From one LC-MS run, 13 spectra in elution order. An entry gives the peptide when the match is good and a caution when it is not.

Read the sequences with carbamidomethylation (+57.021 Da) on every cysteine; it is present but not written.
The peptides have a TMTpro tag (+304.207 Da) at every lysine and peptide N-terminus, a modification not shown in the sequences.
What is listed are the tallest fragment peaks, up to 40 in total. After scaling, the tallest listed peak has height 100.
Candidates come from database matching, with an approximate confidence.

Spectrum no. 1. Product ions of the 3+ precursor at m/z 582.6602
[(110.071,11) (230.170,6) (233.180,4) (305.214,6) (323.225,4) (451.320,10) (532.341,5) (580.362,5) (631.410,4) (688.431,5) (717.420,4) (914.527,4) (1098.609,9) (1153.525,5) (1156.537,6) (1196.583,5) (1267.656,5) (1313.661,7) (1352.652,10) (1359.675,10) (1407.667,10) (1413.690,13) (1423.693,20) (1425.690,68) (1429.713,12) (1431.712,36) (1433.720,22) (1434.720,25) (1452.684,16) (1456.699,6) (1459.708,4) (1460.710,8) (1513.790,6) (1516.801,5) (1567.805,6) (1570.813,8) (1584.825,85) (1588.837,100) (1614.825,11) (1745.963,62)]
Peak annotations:
* 451.32 = y1 +K
* 914.53 = y5
* 1098.61 = y7 +PS
* 1196.58 = b10
* 1745.96 = p
* 305.21 = intact tag
Candidate peptides:
1) GSAGAPSVENVK plus a sodium ion in place of a proton (+21.982 Da), site not determined (confidence 40%)

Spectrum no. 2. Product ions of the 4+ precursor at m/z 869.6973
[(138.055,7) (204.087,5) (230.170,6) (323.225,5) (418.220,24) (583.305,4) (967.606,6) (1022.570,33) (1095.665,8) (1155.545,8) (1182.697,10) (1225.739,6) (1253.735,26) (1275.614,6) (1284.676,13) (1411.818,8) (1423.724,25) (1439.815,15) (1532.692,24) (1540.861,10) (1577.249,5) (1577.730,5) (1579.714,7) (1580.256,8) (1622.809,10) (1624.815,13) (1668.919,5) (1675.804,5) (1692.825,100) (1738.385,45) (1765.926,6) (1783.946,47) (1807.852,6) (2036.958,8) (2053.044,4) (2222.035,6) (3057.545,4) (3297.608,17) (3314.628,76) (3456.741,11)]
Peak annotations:
* 418.22 = y3 +WGR
* 1022.57 = y6 +GKD
* 1423.72 = y10
* 1692.83 = y13 +PGD
* 1807.85 = y14 +D
* 2036.96 = y16 +TQ
* 967.61 = b3 +KTE
* 1095.67 = b4 +Q
* 1182.70 = b5 +S
* 1253.74 = b6 +A
* 1439.82 = b7 +W
* 1540.86 = b8 +T
* 1668.92 = b9 +Q
* 1783.95 = b10 +D
* 2053.04 = b13 +PGD
* 1622.81 = b21^2
* 1675.80 = y13-17
* 1765.93 = b10-18
* 1225.74 = a6
* 1411.82 = a7
* 1738.39 = p^2
Candidate peptides:
1) KTEQSAWTQDPGDTNAN[+0.9840]GKDWGR (confidence 95%)
PTMs: deamidation on N17 | Theoretical neutral mass: 3474.7586 Da | Cleavages seen: 12 of 22

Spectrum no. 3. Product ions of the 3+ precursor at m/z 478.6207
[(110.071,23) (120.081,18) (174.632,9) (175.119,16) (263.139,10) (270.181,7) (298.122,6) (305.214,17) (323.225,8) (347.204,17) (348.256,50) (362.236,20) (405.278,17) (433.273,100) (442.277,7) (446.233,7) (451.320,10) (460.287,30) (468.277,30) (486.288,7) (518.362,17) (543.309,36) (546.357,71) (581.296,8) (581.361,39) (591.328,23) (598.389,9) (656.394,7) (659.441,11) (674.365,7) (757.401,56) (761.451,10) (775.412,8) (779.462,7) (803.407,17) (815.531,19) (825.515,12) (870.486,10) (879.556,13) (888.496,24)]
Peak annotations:
* 175.12 = y1 +R
* 347.20 = y3 +AT
* 460.29 = y4 +L
* 591.33 = y5 +M
* 674.37 = y6 +T[-18.0106]
* 775.41 = y7 +T
* 888.50 = y8 +L
* 362.24 = b1 +G
* 433.27 = b2 +A
* 546.36 = b3 +I
* 659.44 = b4 +L
* 442.28 = y4-18
* 757.40 = y7-18
* 870.49 = y8-18
* 825.52 = b6-18
* 405.28 = a2
* 518.36 = a3
* 305.21 = intact tag
Candidate peptides:
1) GAILTT[-18.0106]MLATR (confidence 75%)
2) GAILT[-18.0106]TMLATR (confidence 15%)
Too few site-determining ions to place the modification firmly.

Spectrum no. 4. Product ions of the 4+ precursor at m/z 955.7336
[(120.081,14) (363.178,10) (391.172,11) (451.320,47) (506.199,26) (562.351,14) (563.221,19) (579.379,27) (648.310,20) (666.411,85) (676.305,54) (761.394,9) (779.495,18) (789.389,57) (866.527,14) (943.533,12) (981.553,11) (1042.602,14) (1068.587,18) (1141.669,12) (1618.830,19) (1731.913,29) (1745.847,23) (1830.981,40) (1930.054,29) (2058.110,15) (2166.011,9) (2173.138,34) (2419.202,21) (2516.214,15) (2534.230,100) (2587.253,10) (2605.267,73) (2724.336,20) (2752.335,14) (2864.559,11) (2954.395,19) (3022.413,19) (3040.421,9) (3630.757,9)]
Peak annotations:
* 451.32 = y1 +K
* 579.38 = y2 +Q
* 666.41 = y3 +S
* 779.50 = y4 +L
* 866.53 = y5 +S
* 981.55 = y6 +D
* 1068.59 = y7 +S
* 1618.83 = b12
* 1731.91 = b13 +I
* 1830.98 = b14 +V
* 1930.05 = b15 +V
* 2058.11 = b16 +Q
* 2173.14 = b17 +D
* 2419.20 = b19 +MD
* 2534.23 = b20 +D
* 2605.27 = b21 +A
* 2752.34 = b22 +F
* 2954.40 = b24 +SD
* 562.35 = y2-17
* 2516.21 = b20-18
* 2587.25 = b21-18
* 2724.34 = a22
* 363.18 = PHQ internal
* 120.08 = Imm-F
Candidate peptides:
1) HN[-17.0265]GVDGLIPHQYIVVQDMDDAFSDSLSQK (confidence 45%)
2) HNGVDGLIPHQ[-17.0265]YIVVQDMDDAFSDSLSQK (confidence 20%)
Too few site-determining ions to place the modification firmly.

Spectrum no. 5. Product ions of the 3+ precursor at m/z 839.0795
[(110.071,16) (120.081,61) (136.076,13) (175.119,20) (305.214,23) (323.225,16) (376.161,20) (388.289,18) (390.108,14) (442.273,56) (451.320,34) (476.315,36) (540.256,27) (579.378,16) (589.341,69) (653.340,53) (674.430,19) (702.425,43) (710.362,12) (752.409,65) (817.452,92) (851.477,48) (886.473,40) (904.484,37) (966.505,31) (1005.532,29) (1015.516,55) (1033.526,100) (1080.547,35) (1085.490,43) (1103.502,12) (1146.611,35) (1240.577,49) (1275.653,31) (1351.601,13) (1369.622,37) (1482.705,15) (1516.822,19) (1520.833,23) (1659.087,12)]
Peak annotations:
* 175.12 = y1 +R
* 540.26 = y3 +FW[+31.9898]
* 653.34 = y4 +L
* 752.41 = y5 +V
* 851.48 = y6 +V
* 966.51 = y7 +D
* 1080.55 = y8 +N
* 1240.58 = y9 +C
* 1369.62 = y10 +E
* 1482.71 = y11 +L
* 442.27 = b1 +H
* 589.34 = b2 +F
* 702.43 = b3 +I
* 817.45 = b4 +D
* 904.48 = b5 +S
* 1033.53 = b6 +E
* 1146.61 = b7 +L
* 1275.65 = b8 +E
* 376.16 = y2-17
* 1351.60 = y10-18
* 886.47 = b5-18
* 1015.52 = b6-18
* 674.43 = a3
* 1005.53 = a6
* 390.11 = CND internal
* 110.07 = Imm-H
* 120.08 = Imm-F
* 305.21 = intact tag
Candidate peptides:
1) HFIDSELECNDVVLFW[+31.9898]R (confidence 90%)
PTMs: dioxidation on W16 | Theoretical neutral mass: 2514.2174 Da | Cleavages seen: 15 of 16

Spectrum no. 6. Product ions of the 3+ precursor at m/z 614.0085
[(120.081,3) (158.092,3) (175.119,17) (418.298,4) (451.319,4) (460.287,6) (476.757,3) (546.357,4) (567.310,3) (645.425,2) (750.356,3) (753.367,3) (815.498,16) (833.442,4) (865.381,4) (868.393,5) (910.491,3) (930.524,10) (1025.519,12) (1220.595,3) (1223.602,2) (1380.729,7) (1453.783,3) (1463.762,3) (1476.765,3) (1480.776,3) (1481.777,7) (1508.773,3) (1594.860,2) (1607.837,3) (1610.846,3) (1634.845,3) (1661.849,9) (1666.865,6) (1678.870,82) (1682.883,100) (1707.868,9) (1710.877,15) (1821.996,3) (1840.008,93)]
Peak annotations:
* 175.12 = y1 +R
* 460.29 = y4 +TLA
* 815.50 = y7 +LLE
* 930.52 = y8 +D
* 418.30 = b1 +I
* 546.36 = b2 +Q
* 645.43 = b3 +V
* 910.49 = b5 +QD[+21.9819]
* 1025.52 = b6 +D
* 1380.73 = b9 +LLE
* 1481.78 = b10 +T
* 1594.86 = b11 +L
* 158.09 = y1-17
* 1463.76 = b10-18
* 1453.78 = a10
* 1840.01 = p
Candidate peptides:
1) IQVQDDLLETLAR + a sodium ion in place of a proton (+21.982 Da) (site open) (confidence 90%)

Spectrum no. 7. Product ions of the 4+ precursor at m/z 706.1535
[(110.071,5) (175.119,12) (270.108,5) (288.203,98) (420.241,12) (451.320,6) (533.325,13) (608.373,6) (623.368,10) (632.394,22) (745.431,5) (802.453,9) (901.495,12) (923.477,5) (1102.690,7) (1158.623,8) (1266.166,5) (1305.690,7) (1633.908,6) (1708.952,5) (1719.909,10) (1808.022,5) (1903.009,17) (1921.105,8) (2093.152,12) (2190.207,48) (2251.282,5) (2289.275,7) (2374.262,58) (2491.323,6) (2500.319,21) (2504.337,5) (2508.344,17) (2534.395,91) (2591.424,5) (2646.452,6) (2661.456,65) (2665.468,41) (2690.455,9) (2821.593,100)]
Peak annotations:
* 175.12 = y1 +R
* 288.20 = y2 +I
* 1102.69 = y7
* 1708.95 = y13
* 1808.02 = y14 +V
* 1921.11 = y15 +I
* 2093.15 = y17 +GD
* 2190.21 = y18 +P
* 2289.28 = y19 +V
* 420.24 = b1 +D
* 533.33 = b2 +I
* 632.39 = b3 +V
* 901.50 = b6 +PGD
* 1719.91 = b14
* 2251.28 = b16 +KV
* 2534.40 = b19 +PAD
* 2821.59 = p
* 270.11 = PGD internal
Candidate peptides:
1) DIVPGDIVEIAVGDKVPADIR, carrying a sodium ion in place of a proton (+21.982 Da) at an undetermined site (confidence 90%)

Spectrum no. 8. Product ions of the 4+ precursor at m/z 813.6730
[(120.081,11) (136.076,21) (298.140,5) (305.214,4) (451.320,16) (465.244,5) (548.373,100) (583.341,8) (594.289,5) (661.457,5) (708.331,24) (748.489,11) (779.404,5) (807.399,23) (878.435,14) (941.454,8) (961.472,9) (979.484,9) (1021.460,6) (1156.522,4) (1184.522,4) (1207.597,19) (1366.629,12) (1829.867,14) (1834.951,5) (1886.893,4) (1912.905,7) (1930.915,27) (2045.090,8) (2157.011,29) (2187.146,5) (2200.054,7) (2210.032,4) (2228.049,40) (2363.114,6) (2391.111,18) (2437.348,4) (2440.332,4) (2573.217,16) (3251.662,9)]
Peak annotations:
* 451.32 = y1 +K
* 548.37 = y2 +P
* 661.46 = y3 +L
* 748.49 = y4 +S
* 1834.95 = y13
* 2045.09 = y15 +PI
* 465.24 = b1 +C
* 594.29 = b2 +E
* 708.33 = b3 +N
* 807.40 = b4 +V
* 878.44 = b5 +A
* 979.48 = b6 +T
* 1207.60 = b8 +LD
* 1829.87 = b13
* 1930.92 = b14 +T
* 2157.01 = b16 +PE
* 2228.05 = b17 +A
* 2391.11 = b18 +Y
* 961.47 = b6-18
* 1912.91 = b14-18
* 2210.03 = b17-18
* 2573.22 = b20-18
* 779.40 = a4
* 2200.05 = a17
* 2363.11 = a18
* 3251.66 = p
* 298.14 = PEA internal
* 120.08 = Imm-F
* 136.08 = Imm-Y
* 305.21 = intact tag
Candidate peptides:
1) CENVATLDPINFETPEAYISLPK + a sodium ion in place of a proton (+21.982 Da) (site open) (confidence 90%)

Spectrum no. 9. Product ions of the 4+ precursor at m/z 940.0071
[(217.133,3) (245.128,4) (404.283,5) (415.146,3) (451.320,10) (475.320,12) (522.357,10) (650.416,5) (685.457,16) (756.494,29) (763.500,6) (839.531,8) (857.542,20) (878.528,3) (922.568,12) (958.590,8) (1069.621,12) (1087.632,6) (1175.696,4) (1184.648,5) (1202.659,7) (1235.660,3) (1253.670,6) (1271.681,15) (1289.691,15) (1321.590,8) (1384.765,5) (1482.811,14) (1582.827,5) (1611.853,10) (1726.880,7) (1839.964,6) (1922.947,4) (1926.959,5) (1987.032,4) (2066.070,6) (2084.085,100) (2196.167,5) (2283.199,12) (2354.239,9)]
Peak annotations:
* 451.32 = y1 +K
* 522.36 = y2 +A
* 650.42 = y3 +Q
* 763.50 = y4 +L
* 878.53 = y5 +D
* 1175.70 = y8 +PSI
* 1611.85 = y12
* 1726.88 = y13 +D
* 1839.96 = y14 +I
* 1987.03 = y15 +F
* 2084.09 = y16 +P
* 404.28 = b1 +V
* 475.32 = b2 +A
* 685.46 = b4 +PL
* 756.49 = b5 +A
* 857.54 = b6 +T
* 958.59 = b7 +T
* 1087.63 = b8 +E
* 1202.66 = b9 +D
* 1289.69 = b10 +S
* 2066.07 = y16-18
* 839.53 = b6-18
* 1069.62 = b8-18
* 1184.65 = b9-18
* 1271.68 = b10-18
* 1384.77 = b11-18
* 217.13 = PF-28 internal
* 245.13 = PF internal
Candidate peptides:
1) VAPLATTEDSLASIPFIDEPTSPSIDLQAK with a sodium ion in place of a proton (+21.982 Da) (unlocalised) (confidence 90%)

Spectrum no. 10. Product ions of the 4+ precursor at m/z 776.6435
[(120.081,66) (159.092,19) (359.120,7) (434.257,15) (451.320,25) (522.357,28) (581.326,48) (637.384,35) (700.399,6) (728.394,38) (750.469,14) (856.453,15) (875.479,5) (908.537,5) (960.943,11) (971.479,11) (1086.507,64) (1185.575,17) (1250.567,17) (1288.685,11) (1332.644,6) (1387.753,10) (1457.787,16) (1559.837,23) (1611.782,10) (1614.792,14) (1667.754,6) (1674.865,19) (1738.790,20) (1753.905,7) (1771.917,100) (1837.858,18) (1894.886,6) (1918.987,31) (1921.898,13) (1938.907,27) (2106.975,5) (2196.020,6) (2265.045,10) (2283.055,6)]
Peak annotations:
* 451.32 = y1 +K
* 522.36 = y2 +A
* 637.38 = y3 +D
* 750.47 = y4 +L
* 908.54 = y6 +SA
* 1674.87 = y13
* 1771.92 = y14 +P
* 1918.99 = y15 +F
* 434.26 = b1 +E
* 581.33 = b2 +F
* 728.39 = b3 +F
* 856.45 = b4 +Q
* 971.48 = b5 +D
* 1086.51 = b6 +D
* 1185.58 = b7 +V
* 1332.64 = b8 +F
* 1667.75 = b11 +PD[+21.9819]T
* 1738.79 = b12 +A
* 1837.86 = b13 +V
* 1938.91 = b14 +T
* 2196.02 = b16 +WA
* 2283.06 = b17 +S
* 1753.91 = y14-18
* 2106.98 = b15-18
* 2265.05 = b17-18
* 700.40 = a3
* 359.12 = QDD internal
* 120.08 = Imm-F
* 159.09 = Imm-W
Candidate peptides:
1) EFFQDDVFPDTAVTWASALDAK, carrying a sodium ion in place of a proton (+21.982 Da) at an undetermined site (confidence 90%)

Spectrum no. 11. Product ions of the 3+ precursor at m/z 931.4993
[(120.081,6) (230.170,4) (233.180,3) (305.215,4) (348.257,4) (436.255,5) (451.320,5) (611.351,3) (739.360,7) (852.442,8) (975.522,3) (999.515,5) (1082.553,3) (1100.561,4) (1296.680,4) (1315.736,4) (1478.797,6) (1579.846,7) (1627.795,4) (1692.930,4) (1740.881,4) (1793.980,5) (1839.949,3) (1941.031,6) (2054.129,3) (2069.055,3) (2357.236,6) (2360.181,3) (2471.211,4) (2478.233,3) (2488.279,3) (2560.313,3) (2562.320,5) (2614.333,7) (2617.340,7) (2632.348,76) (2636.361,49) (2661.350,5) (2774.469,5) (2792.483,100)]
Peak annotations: nothing assigned
Candidate peptides: no reliable match

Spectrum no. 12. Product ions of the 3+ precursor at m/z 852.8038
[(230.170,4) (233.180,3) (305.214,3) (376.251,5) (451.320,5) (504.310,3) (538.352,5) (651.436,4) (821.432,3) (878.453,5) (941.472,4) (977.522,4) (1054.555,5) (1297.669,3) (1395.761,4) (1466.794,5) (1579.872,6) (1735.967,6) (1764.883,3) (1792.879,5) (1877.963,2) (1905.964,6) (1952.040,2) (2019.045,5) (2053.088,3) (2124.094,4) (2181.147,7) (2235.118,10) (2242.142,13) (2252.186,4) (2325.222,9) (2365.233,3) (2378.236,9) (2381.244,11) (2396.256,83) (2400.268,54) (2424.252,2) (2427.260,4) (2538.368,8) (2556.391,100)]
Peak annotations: nothing assigned
Candidate peptides: none found

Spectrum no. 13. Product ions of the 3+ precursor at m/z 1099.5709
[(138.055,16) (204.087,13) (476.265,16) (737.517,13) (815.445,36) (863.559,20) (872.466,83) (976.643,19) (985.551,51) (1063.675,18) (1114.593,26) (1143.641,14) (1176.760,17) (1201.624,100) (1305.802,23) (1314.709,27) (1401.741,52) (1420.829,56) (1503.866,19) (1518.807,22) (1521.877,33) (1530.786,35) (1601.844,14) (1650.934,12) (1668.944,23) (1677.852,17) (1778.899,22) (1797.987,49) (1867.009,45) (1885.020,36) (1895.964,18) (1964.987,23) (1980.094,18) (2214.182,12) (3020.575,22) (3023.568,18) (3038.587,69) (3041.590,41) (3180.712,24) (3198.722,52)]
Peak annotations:
* 476.27 = y4
* 815.45 = y7 +PLE
* 872.47 = y8 +G
* 985.55 = y9 +L
* 1114.59 = y10 +E
* 1201.62 = y11 +S
* 1314.71 = y12 +I
* 1401.74 = y13 +S
* 1530.79 = y14 +E
* 1677.85 = y15 +F
* 1778.90 = y16 +T
* 737.52 = b1 +K
* 1518.81 = b8
* 1895.96 = b11 +TFE
* 863.56 = b3-98
* 976.64 = b4-98
* 1063.68 = b5-98
* 1143.64 = b5-18
* 1176.76 = b6-98
* 1305.80 = b7-98
* 1420.83 = b8-98
* 1521.88 = b9-98
* 1601.84 = b9-18
* 1668.94 = b10-98
* 1797.99 = b11-98
* 1885.02 = b12-98
* 1964.99 = b12-18
* 2214.18 = b15-98
Candidate peptides:
1) KGS[+79.9663]LSIEDTFESISELGPLELMGR (confidence 95%)
PTMs: phosphorylation on S3 | Theoretical neutral mass: 3295.6908 Da | Cleavages seen: 12 of 23

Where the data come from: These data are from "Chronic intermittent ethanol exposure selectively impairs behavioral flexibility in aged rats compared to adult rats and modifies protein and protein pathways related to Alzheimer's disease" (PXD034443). The sample was sourced from Rattus norvegicus. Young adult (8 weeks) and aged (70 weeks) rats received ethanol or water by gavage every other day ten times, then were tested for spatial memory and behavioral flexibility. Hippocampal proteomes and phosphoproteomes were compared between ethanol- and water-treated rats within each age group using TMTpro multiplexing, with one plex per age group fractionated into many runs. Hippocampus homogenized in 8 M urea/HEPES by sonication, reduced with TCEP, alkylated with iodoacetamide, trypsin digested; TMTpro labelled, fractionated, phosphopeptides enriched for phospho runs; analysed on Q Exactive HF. The sample: material: hippocampus; time: aged (70 weeks old at start); tmt mix: ethanol gavage and water gavage rats; fraction: 24. Protein cleavage by trypsin. The experiment used Q Exactive HF as its mass spectrometer.